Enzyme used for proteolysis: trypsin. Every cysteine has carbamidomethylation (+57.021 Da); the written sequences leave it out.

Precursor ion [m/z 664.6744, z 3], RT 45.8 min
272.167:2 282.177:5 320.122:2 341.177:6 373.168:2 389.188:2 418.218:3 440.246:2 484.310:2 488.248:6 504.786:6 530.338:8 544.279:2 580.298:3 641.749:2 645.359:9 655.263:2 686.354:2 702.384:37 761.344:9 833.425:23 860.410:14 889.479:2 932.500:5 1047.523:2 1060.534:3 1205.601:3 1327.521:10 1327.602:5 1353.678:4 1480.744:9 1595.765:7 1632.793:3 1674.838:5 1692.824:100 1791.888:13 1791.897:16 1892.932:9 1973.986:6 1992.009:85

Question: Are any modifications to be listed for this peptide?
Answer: Nope.

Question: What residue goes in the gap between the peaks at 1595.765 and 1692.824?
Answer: Gap: 97.059 | Match: proline (P) | Residue mass: 97.053

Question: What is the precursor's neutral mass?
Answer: Neutral mass = 3 × (m/z − 1.00728) = 1991.001 Da.

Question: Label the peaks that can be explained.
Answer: 530.338 y4; 645.359 y5; 702.384 y6; 833.425 y7; 932.500 y8; 1047.523 y9; 1205.601 y11; 1480.744 y13; 1595.765 y14; 1692.824 y15; 1791.897 y16; 1892.932 y17; 1060.534 b10; 580.298 b11^2; 1674.838 y15-H2O; 282.177 b3-H2O; 1992.009 precursor; 341.177 int PDK; 373.168 int TGDV; 440.246 int VPDK; 488.248 int PDKF

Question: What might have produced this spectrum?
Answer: VTVPDKFTGDVMGDLNKR
Conf.: 99%
Lower-ranked matches: none found

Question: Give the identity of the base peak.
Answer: You are looking at y15 at m/z 1692.824, which corresponds to the last 15 residues (PDKFTGDVMGDLNKR), charge 1+.

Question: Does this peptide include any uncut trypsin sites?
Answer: After K6 and K17; 2 in total.